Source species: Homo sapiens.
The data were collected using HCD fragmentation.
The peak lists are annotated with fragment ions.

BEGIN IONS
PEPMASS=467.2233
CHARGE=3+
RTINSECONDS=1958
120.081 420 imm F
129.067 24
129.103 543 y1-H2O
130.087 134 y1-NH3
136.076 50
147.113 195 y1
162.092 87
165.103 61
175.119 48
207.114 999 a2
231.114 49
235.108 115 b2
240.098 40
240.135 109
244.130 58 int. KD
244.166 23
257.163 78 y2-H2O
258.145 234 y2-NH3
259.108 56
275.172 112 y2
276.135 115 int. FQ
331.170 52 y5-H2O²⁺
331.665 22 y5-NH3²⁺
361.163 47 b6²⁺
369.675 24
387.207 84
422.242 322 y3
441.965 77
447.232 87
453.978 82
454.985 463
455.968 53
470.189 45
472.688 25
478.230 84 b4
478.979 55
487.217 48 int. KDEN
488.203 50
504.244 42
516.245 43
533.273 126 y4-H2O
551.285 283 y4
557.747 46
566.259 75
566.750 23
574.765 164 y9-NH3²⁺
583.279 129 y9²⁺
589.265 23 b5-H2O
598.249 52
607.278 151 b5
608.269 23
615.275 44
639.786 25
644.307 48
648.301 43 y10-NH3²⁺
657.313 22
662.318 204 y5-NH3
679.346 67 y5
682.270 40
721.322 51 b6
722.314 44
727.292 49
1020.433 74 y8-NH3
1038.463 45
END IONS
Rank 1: SFKDENQEFQK
Conf.: firm, 99%
Explained intensity: 69%
Bonds covered: 8 of 10
Protein: Guanylate-binding protein 6 (GBP6, Q6ZN66)
Location: 371-381
Observed mass: 1398.648 Da